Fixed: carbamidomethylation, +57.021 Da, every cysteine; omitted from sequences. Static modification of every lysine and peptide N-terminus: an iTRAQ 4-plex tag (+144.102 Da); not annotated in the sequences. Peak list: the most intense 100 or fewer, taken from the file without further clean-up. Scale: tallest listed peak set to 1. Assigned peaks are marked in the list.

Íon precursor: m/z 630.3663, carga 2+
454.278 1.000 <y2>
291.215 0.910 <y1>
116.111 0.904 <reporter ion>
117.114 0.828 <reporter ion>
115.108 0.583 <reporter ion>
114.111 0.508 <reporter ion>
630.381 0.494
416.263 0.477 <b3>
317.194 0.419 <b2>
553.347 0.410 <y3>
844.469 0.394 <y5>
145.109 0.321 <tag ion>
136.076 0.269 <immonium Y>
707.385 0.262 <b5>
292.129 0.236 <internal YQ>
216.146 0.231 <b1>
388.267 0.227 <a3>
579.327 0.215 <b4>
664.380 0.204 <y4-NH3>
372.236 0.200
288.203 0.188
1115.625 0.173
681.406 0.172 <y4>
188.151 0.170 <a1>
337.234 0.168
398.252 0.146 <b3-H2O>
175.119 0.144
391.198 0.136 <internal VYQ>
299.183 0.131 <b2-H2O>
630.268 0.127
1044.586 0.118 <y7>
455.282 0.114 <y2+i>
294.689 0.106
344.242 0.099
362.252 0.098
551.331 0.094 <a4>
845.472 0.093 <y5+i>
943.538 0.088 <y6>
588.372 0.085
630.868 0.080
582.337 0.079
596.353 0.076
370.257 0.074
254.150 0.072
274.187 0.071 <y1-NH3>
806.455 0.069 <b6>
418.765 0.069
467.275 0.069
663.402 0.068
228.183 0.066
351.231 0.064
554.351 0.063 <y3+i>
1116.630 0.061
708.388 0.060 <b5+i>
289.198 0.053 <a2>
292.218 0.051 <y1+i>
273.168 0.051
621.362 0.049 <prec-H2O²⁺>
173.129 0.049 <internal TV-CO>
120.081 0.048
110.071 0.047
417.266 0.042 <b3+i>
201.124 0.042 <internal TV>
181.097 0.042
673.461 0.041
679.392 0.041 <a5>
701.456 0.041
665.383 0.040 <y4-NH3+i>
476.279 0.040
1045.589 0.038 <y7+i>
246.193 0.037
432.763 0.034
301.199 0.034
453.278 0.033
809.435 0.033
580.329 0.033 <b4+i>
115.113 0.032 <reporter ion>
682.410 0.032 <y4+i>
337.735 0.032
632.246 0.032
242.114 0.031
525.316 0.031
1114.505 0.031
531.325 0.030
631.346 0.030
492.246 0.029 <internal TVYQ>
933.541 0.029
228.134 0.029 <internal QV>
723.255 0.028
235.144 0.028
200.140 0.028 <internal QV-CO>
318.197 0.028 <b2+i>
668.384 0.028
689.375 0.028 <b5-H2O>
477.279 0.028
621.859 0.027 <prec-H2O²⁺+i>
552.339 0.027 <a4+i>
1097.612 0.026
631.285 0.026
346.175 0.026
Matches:
- ATVYQVYK: near certain
Molecular formula: C54[13C]6H94N12[15N]2O15; Error: +1.2 ppm; Matched intensity: 75%; Cleavages seen: 7 of 7; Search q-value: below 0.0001; From protein: Isoform 7 of Septin-4 (Septin4, P28661-7); Location: 7-14; Taxon: Mus musculus; Neutral mass: 1258.718 Da

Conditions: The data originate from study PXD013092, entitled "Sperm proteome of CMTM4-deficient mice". Biological source: Mus musculus. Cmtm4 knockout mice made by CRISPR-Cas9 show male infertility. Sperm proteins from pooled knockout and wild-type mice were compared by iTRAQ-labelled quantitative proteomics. Sample conditions: material: sperm; itraq mix: Cmtm4 knockout and wild type. Cleaved with trypsin. Mass spectrometer: Q Exactive.